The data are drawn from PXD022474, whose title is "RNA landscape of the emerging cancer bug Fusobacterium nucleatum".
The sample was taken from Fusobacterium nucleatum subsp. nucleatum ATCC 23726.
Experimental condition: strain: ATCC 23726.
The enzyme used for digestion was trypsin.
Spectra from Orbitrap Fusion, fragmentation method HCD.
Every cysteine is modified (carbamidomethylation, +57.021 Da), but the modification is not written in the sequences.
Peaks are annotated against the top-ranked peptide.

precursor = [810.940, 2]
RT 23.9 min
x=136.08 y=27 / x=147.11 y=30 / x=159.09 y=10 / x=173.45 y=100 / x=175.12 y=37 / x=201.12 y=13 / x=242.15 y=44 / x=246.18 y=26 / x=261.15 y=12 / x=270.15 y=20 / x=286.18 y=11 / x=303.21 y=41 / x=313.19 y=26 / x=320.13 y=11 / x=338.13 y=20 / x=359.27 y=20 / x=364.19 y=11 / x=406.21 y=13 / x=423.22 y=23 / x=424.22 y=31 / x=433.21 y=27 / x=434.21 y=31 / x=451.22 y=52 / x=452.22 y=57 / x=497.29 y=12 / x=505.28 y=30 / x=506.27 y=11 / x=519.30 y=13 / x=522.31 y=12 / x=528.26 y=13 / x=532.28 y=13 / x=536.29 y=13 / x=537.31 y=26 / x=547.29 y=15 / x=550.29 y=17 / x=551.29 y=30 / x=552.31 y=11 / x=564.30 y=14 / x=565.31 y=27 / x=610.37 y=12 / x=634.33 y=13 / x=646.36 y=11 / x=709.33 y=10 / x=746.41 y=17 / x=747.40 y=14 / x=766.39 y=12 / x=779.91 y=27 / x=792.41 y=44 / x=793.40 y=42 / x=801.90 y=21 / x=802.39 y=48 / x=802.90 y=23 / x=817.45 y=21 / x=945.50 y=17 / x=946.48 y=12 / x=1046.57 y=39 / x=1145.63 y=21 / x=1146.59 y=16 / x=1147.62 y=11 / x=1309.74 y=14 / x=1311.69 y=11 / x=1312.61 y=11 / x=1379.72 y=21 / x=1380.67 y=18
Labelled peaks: 175.12 (y1), 303.21 (y2), 519.30 (y4), 746.41 (y6), 817.45 (y7), 945.50 (y8), 1046.57 (y9), 1145.63 (y10), 1379.72 (y12), 242.15 (b2), 313.19 (b3), 564.30 (y10-H2O++), 364.19 (internal YVT), 136.08 (immonium Y)
Ranked matches:
1. LQAYVTQAINTDKR - firm, 99%
Mods: none | Formula: C70H117N21O23 | Monoisotopic mass: 1619.8631 Da | Intensity explained: 24% | Protein match: Autotransporter beta-domain protein (HMPREF0397_2106, D5RFX1) | Residues: 302-315 | Residues whose order the peaks leave open: L1-Q2, I9-N10, T11-D12